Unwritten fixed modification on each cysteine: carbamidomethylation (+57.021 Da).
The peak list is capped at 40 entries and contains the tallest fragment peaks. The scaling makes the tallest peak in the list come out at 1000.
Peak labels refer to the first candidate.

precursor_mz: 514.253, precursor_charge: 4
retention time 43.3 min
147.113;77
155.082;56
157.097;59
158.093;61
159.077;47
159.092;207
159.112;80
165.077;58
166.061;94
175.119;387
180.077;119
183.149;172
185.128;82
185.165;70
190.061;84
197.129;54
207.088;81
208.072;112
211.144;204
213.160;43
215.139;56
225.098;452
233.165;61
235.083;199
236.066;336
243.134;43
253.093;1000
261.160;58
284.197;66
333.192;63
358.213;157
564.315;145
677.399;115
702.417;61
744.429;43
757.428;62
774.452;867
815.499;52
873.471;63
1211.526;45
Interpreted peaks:
| m/z | ion |
|---|---|
| 147.113 | y1 |
| 159.077 | b2 |
| 159.092 | Imm-W |
| 333.192 | y2 |
Hits:
1. ASVGPWEERPGHFGDVWK - low

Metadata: The proteins were cleaved with trypsin. Fragmentation = HCD.